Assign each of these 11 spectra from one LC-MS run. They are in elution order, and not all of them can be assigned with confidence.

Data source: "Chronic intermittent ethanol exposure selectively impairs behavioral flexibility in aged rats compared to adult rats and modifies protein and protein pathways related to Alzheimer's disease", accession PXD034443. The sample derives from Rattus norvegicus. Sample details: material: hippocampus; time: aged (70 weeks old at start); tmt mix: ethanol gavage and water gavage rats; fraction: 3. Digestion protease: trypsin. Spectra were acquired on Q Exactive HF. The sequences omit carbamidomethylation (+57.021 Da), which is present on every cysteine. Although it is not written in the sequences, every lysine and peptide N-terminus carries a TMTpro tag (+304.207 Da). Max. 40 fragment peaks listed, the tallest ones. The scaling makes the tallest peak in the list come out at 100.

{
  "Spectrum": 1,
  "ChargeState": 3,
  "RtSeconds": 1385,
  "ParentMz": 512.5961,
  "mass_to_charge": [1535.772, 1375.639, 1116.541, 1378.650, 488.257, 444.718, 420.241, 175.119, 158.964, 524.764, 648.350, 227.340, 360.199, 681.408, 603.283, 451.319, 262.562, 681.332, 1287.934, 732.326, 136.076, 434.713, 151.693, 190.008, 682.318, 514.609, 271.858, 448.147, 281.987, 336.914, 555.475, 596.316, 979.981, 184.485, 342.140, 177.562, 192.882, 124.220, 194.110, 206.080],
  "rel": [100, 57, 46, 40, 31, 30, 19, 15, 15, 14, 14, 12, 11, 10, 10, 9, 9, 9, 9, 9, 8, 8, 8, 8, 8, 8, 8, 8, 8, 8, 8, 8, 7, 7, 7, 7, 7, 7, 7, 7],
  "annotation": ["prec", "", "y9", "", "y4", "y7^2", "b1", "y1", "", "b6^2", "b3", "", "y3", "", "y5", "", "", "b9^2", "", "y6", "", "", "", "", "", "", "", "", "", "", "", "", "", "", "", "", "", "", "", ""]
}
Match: DLDREDQGQR - 99%
Mods: only the fixed ones | Precursor error: +0.3 ppm | Share of listed intensity explained: 50%

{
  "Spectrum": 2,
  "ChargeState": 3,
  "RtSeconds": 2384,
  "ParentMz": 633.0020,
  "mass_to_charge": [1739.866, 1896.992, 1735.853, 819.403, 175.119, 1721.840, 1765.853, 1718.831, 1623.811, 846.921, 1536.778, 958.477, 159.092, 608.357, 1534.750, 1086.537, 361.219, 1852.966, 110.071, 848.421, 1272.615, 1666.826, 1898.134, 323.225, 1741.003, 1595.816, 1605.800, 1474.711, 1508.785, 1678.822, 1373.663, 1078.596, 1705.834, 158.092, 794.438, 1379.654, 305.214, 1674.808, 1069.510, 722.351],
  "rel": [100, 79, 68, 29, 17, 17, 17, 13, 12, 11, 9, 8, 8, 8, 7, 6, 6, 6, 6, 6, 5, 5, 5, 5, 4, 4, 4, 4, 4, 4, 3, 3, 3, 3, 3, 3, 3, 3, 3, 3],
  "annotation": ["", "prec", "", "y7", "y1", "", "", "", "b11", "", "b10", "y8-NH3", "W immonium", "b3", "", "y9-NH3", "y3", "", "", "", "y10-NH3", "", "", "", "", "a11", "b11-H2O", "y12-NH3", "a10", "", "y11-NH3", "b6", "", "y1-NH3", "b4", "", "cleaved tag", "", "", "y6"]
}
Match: TTTWQRPTMESVR - 99%
Mods: only the fixed ones | Precursor error: -0.3 ppm | Share of listed intensity explained: 44%

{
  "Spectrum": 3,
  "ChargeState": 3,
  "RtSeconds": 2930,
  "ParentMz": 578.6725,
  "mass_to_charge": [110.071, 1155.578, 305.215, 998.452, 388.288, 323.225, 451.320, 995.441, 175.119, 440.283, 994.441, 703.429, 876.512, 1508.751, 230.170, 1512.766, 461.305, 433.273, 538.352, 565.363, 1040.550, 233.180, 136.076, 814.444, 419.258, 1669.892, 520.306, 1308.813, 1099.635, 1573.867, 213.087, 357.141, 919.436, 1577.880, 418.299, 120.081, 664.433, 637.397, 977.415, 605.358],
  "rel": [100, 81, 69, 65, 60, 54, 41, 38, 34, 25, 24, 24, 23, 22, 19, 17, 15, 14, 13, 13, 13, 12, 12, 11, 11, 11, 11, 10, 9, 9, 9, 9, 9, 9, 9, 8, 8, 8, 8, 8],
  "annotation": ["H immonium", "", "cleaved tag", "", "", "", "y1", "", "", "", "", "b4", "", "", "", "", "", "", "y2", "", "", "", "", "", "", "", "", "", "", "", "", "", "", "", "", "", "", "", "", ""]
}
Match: VDLALENHSK - 90%
Mods: only the fixed ones | Precursor error: -0.7 ppm | Share of listed intensity explained: 26%

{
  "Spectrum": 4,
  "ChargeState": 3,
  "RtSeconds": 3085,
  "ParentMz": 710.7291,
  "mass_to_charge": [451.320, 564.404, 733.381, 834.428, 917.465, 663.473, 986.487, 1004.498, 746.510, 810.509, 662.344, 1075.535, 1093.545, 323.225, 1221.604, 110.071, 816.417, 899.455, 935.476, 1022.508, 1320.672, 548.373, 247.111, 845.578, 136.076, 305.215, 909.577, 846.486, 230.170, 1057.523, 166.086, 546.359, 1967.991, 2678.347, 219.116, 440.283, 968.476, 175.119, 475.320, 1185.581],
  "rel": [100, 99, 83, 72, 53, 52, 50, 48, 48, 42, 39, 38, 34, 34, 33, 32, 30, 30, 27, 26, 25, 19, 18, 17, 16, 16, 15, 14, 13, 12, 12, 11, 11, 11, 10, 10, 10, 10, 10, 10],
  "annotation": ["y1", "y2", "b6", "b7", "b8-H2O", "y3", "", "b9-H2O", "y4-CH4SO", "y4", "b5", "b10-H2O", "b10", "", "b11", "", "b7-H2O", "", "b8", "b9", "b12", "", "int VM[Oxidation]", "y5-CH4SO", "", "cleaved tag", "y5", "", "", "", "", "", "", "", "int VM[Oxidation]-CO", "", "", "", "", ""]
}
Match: GEGGGATTSAQVM[Oxidation]VIK - 99%
Mods: oxidation on M13 | Precursor error: +0.3 ppm | Share of listed intensity explained: 75% | From protein: Methyl-CpG-binding protein 2 (Mecp2, Q00566) | Residues: 234-249

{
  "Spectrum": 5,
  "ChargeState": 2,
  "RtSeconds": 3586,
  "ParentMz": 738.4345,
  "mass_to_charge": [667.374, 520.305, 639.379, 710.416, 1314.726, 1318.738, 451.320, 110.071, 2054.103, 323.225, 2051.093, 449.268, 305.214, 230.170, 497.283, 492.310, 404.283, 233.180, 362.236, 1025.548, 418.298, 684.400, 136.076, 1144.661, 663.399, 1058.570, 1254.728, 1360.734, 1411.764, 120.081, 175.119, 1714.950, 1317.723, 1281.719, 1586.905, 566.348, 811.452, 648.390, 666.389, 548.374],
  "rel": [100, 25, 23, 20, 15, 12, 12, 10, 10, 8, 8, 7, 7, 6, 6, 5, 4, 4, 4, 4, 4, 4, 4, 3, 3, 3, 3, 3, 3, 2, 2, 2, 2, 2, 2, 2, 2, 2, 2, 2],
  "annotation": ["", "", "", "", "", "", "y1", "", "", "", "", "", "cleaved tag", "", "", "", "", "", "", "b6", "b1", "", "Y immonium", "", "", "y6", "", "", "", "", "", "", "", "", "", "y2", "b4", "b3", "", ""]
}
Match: LTEYVDK - 90%
Mods: only the fixed ones | Precursor error: +1.1 ppm | Share of listed intensity explained: 11% | From protein: Polypeptide N-acetylgalactosaminyltransferase (Galnt18, A0A8J8XFR5) | Residues: 205-211

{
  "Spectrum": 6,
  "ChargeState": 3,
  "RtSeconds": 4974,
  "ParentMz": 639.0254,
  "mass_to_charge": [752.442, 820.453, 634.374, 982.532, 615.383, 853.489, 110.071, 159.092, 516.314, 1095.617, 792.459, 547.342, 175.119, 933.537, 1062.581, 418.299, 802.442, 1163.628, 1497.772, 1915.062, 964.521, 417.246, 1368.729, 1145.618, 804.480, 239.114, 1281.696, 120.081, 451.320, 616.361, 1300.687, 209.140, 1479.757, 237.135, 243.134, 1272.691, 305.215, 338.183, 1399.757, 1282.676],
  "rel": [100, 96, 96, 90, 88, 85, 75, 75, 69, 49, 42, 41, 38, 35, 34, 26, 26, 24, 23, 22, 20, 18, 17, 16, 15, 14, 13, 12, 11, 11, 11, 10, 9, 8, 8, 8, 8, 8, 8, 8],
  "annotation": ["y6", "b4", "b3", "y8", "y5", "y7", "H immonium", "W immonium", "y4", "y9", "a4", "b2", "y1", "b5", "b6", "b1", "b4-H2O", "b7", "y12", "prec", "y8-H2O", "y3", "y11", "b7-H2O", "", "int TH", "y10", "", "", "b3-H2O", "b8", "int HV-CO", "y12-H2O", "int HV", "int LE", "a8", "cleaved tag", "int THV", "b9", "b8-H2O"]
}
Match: IESWLETHVVLER - 99%
Mods: only the fixed ones | Precursor error: +0.4 ppm | Share of listed intensity explained: 97% | From protein: (E3-independent) E2 ubiquitin-conjugating enzyme (Ube2o, A0A8I6A0W6) | Residues: 1142-1154

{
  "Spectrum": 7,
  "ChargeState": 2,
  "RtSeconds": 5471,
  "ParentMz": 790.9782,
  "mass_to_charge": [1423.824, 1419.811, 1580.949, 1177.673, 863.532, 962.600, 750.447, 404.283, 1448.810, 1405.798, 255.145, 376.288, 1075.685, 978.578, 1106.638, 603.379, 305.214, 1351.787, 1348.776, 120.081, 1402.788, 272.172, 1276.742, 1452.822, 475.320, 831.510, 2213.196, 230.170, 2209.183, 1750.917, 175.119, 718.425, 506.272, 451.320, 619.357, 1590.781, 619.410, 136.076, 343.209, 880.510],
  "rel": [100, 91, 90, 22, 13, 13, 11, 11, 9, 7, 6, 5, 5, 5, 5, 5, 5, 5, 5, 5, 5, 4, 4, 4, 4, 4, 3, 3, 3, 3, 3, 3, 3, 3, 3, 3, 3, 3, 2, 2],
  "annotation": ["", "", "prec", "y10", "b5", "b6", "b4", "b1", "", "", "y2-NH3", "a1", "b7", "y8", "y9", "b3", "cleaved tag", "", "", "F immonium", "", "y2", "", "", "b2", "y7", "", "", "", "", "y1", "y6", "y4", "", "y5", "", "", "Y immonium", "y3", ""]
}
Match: VAQFLVIYAPR - 99%
Mods: only the fixed ones | Precursor error: +0.5 ppm | Share of listed intensity explained: 48%

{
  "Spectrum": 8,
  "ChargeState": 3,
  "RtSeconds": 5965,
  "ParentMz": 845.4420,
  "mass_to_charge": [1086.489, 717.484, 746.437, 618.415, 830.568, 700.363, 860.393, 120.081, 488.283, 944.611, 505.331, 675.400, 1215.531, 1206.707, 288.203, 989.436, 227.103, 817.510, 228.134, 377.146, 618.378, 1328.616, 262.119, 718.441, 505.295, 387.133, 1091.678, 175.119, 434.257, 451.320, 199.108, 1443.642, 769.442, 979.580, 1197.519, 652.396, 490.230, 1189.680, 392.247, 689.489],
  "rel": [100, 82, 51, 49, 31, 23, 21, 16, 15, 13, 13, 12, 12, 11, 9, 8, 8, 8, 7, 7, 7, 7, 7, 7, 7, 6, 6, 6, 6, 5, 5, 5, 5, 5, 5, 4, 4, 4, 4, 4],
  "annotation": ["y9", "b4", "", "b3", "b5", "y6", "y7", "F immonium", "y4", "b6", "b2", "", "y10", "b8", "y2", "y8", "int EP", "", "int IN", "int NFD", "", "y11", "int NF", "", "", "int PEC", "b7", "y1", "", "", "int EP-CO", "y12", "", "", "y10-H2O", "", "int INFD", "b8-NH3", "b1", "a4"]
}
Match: SLLVINFDLEPECPDAELR - 99%
Mods: only the fixed ones | Precursor error: -0.7 ppm | Share of listed intensity explained: 81% | From protein: A-kinase anchor protein SPHKAP (Sphkap, P0C6C0) | Residues: 1590-1608

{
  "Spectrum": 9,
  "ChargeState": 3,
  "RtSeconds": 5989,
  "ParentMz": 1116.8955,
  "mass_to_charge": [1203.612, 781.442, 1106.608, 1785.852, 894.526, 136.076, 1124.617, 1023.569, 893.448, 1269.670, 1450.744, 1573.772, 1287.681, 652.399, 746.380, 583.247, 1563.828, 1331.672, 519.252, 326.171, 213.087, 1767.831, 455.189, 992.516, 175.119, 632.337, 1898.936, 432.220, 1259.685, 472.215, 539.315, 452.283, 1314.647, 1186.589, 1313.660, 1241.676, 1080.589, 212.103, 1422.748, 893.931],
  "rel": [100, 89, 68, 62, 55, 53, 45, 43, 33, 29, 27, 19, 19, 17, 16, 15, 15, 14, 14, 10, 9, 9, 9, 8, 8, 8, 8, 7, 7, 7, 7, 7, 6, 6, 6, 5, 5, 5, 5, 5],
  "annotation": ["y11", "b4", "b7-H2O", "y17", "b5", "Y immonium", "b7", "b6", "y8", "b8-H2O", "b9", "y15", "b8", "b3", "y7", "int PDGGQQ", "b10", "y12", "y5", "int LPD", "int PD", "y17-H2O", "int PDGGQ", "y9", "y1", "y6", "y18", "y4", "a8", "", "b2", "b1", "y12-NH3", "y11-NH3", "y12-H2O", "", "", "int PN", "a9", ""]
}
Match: FSIEIETYYLPDGGQQPNVFNLSGAER - 99%
Mods: only the fixed ones | Precursor error: +0.4 ppm | Share of listed intensity explained: 97% | From protein: Membrane-associated phosphatidylinositol transfer protein 1 (Pitpnm1, Q5U2N3) | Residues: 107-133

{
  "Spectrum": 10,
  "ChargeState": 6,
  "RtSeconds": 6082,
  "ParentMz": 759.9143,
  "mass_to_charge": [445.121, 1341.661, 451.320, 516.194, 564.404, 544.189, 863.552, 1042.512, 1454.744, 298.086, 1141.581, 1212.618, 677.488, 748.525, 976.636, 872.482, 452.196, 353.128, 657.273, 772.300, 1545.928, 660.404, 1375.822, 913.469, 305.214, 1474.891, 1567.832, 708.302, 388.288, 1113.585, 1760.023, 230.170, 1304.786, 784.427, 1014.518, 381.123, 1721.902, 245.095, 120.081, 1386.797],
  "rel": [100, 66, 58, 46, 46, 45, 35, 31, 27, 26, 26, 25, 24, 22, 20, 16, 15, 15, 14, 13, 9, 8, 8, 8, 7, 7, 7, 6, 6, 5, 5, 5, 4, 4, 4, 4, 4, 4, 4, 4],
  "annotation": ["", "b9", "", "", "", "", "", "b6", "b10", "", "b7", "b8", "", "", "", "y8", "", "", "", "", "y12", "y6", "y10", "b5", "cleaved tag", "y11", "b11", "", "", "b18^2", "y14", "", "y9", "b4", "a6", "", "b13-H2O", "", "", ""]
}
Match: QVHDEEVAELLATLQASSQAAAEVDVAVAKPDLTSALR - 90%
Mods: only the fixed ones | Precursor error: -1.2 ppm | Share of listed intensity explained: 35% | From protein: Alpha-internexin (Ina, P23565) | Residues: 229-266

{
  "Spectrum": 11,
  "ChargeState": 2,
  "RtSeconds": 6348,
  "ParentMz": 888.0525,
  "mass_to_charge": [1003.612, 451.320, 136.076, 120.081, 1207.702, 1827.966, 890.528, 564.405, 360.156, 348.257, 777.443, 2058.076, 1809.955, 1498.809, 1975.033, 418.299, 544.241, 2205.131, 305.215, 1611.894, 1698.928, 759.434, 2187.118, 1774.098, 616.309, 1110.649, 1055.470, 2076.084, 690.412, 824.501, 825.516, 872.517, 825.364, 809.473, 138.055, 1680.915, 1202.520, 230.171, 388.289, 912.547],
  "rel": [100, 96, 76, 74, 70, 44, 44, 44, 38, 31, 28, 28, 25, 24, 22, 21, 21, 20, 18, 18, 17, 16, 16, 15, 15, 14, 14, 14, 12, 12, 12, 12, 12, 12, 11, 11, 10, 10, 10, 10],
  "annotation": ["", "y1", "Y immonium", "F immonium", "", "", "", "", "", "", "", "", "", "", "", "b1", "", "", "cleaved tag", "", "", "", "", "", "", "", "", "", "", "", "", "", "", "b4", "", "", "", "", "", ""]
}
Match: ILYDILAFAK - 60%; else LDKEGATK selected as M+1 - 5%; else another sequence or form - 35%
More than one sequence is compatible with the scan.